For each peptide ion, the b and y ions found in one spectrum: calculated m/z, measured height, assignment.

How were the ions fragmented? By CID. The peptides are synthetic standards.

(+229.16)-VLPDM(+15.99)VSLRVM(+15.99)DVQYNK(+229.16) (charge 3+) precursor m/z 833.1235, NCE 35
442.323 333 b2
654.402 999 b4
801.438 999 b5
809.431 666 b12++
880.509 999 y5
922.484 666 y13++
922.994 666 b14++
1028.524 666 y15++
1085.066 666 y16++

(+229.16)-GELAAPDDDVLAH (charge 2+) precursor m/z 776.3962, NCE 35
227.114 40 y2
287.192 10 b1
340.198 70 y3
416.234 70 b2
439.266 110 y4
529.318 100 b3
554.293 70 y5
600.355 250 b4
669.320 160 y6
671.393 819 b5
881.400 200 y8
883.472 250 b7
952.437 70 y9
998.499 210 b8
1023.474 50 y10
1113.526 589 b9
1136.558 40 y11
1212.595 420 b10
1325.679 420 b11
1396.716 999 b12

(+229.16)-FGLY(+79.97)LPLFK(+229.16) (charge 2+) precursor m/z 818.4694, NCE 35
376.276 290 y1
377.239 240 b1
434.260 90 b2
523.344 300 y2
545.301 30 y6++
547.344 110 b3
601.843 60 y7++
636.428 20 y3
733.481 999 y4
790.374 310 b4
846.565 120 y5
903.458 290 b5
1089.595 70 y6
1113.595 210 b7
1202.679 50 y7
1259.700 200 y8
1260.663 220 b8

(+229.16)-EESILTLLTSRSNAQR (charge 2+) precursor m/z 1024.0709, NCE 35
359.213 106 b1
374.215 15 y3
460.239 76 y8++
488.258 348 y4
516.781 30 y9++
575.290 379 y5
623.847 45 y11++
680.389 30 y12++
688.371 394 b4
731.391 45 y6
736.931 106 y13++
780.447 741 y14++
801.456 605 b5
818.423 76 y7
837.467 121 b13++
844.968 999 y15++
872.986 91 b14++
902.503 454 b6
919.470 76 y8
937.015 575 b15++
1015.587 91 b7
1032.554 30 y9
1128.671 363 b8
1145.639 61 y10
1229.719 333 b9
1246.686 121 y11
1316.751 30 b10
1359.770 61 y12
1472.854 106 y13
1559.886 91 y14
1673.927 61 b13
1744.964 45 b14
1873.023 333 b15

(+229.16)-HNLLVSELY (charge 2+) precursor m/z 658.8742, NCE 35
295.165 80 y2
354.224 30 b4++
403.758 120 b5++
447.274 50 b6++
511.240 70 y4
511.795 999 b7++
568.337 819 b8++
594.356 40 b3
610.308 20 y5
707.440 80 b4
723.392 10 y6
806.509 300 b5
893.541 30 b6
1022.583 110 b7

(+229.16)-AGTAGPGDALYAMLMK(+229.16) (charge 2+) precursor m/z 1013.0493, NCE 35
301.207 30 b1
358.229 60 b2
376.276 160 y1
459.276 150 b3
507.316 190 y2
530.314 210 b4
587.335 210 b5
620.400 170 y3
684.388 10 b6
741.409 50 b7
751.441 190 y4
822.478 240 y5
856.436 999 b8
927.473 170 b9
985.541 240 y6
1040.557 180 b10
1098.625 120 y7
1169.662 829 y8
1203.621 160 b11
1274.658 130 b12
1284.689 60 y9
1341.711 30 y10
1405.698 130 b13
1438.764 220 y11
1495.785 270 y12
1518.782 120 b14
1566.822 100 y13
1649.823 80 b15
1667.870 40 y14
1724.891 60 y15

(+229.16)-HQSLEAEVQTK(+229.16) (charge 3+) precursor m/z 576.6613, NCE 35
248.147 30 b2++
303.195 30 y3++
352.729 40 y4++
367.229 10 b1
376.276 300 y1
412.727 60 b5++
417.250 10 y5++
448.245 90 b6++
452.769 10 y6++
477.323 370 y2
495.288 20 b2
512.767 589 b7++
517.290 20 y7++
562.301 999 b8++
605.382 390 y3
617.348 20 y9++
626.330 529 b9++
676.854 400 b10++
681.377 10 y10++
695.404 10 b4
704.450 80 y4
824.446 40 b5
833.493 10 y5
895.484 30 b6
1024.526 60 b7
1123.594 50 b8

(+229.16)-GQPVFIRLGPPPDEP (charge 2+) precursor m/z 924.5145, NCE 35
415.250 50 b2
554.246 20 y5
611.371 20 b4
647.895 10 b10++
651.298 20 y6
696.422 20 b11++
758.440 30 b5
802.462 999 b13++
866.983 140 b14++
871.524 20 b6
977.505 20 y9
1090.589 10 y10
1140.709 20 b8
1197.731 30 b9
1237.658 20 y11
1336.726 10 y12
1433.779 60 y13

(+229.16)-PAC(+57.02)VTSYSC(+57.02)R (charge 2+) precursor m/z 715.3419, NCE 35
327.223 50 b1
335.150 160 y2
387.166 90 y6++
398.260 509 b2
422.182 110 y3
552.234 10 y9++
558.291 939 b3
585.245 210 y4
657.359 899 b4
672.277 500 y5
758.407 809 b5
773.325 999 y6
845.439 769 b6
872.393 639 y7
1008.502 609 b7
1032.424 899 y8
1095.534 609 b8
1103.461 480 y9
1255.565 629 b9

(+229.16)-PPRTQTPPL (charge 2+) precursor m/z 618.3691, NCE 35
229.155 412 y2
326.207 999 y3
327.223 174 b1
341.216 32 b4++
405.245 127 b5++
424.276 32 b2
427.255 63 y4
455.769 396 b6++
504.295 285 b7++
552.822 428 b8++
580.377 111 b3
681.424 32 b4
809.483 127 b5
812.462 32 y7
909.515 238 y8
910.531 745 b6
1007.584 254 b7

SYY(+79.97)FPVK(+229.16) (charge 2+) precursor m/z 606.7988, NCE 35
251.103 40 b2
360.236 10 y4++
376.276 350 y1
475.344 60 y2
481.751 40 y5++
494.132 400 b3
563.283 30 y6++
572.397 999 y3
641.201 549 b4
719.465 300 y4
738.253 30 b5
837.322 190 b6
962.495 190 y5

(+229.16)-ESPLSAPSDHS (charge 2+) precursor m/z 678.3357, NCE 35
243.109 100 y2
350.648 10 y7++
358.136 40 y3
359.213 90 b1
445.168 40 y4
446.245 110 b2
499.233 30 y10++
542.221 699 y5
543.298 70 b3
613.258 210 y6
625.814 869 b10++
656.382 460 b4
700.290 100 y7
743.414 310 b5
813.374 90 y8
814.451 999 b6
910.427 120 y9
911.504 40 b7
997.458 70 y10
998.536 110 b8
1113.562 739 b9

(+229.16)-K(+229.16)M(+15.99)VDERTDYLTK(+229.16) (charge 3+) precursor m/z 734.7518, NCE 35
563.327 46 y7++
590.407 23 y3
627.848 999 y8++
725.392 116 b8++
753.471 139 y4
948.559 256 b4

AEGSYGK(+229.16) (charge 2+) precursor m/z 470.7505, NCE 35
201.087 150 b2
258.108 80 b3
342.200 40 y4++
345.140 220 b4
370.711 230 y5++
376.276 230 y1
433.297 999 y2
435.232 170 y6++
508.204 250 b5
565.225 60 b6
596.361 509 y3
683.393 110 y4
740.414 380 y5